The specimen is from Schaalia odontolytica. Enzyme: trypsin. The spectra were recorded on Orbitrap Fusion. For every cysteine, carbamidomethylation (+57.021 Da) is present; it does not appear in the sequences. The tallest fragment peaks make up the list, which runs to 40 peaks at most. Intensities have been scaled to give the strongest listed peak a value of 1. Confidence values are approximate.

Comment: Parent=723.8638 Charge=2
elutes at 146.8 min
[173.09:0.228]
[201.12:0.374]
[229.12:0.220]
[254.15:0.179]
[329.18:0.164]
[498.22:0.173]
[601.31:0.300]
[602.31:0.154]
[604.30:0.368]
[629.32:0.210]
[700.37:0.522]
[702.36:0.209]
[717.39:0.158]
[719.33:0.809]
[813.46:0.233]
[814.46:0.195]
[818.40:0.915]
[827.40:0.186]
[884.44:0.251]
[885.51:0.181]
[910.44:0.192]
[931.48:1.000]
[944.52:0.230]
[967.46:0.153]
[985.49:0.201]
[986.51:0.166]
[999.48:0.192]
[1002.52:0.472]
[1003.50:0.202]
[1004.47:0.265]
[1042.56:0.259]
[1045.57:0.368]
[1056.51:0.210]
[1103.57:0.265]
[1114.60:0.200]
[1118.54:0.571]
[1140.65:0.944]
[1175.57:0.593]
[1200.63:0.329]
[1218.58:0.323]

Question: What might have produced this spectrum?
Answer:
1) DLDTALVDAQETR, 90%

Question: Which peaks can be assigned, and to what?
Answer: {"y8+": 931.48, "y7+": 818.40, "y6+": 719.33, "y9+": 1002.52, "a2+": 201.12, "y5+": 604.30, "y11+": 1218.58, "y10+": 1103.57, "internal TA": 173.09, "b2+": 229.12, "b6+": 629.32, "y9-NH3+": 985.49, "b5-H2O+": 498.22}

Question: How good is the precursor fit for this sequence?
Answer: Referenced to the computed m/z of 723.8572, the error is +9.1 ppm.

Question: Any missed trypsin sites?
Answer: Zero missed sites.